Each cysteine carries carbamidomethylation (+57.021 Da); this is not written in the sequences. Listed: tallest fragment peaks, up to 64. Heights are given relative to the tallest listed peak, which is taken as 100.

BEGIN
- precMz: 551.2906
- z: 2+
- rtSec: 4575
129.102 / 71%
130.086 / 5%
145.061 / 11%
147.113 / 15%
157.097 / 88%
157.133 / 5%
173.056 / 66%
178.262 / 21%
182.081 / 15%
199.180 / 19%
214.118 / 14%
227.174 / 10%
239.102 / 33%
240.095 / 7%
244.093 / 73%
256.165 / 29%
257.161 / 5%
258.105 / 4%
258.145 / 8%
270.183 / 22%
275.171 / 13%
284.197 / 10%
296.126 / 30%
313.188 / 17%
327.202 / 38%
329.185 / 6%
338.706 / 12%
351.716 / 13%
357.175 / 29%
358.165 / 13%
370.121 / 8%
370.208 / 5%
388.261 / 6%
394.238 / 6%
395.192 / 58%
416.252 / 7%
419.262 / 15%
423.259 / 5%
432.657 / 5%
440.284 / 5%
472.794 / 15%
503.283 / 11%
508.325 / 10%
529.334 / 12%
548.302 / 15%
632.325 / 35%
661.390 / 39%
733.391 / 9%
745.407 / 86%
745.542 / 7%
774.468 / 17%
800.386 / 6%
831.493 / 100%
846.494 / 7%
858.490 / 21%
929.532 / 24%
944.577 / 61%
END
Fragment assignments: 147.113 (y1) | 275.171 (y2) | 388.261 (y3) | 503.283 (y4) | 632.325 (y5) | 745.407 (y6) | 858.490 (y7) | 929.532 (y8) | 173.056 (b1) | 244.093 (b2) | 357.175 (b3) | 129.102 (y1-18) | 130.086 (y1-17) | 257.161 (y2-18) | 258.145 (y2-17) | 145.061 (a1) | 329.185 (a3)
Suggested sequence: (carb)-EAILEDLQK
Certainty: 0.90
Also possible: none found
Modifications: carbamylation on the N-terminus
Formula: C47H80N12O18
Monoisotopic mass: 1100.5714 Da
Precursor mass error: -4.3 ppm
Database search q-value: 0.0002

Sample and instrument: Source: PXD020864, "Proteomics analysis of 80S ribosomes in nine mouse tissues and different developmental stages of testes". Sample from Mus musculus. The sample: material: liver; time: adult; extract: 80S ribosome (monosome) proteins. The protease used was trypsin. The instrument was Orbitrap Fusion Lumos, and the fragmentation method was HCD.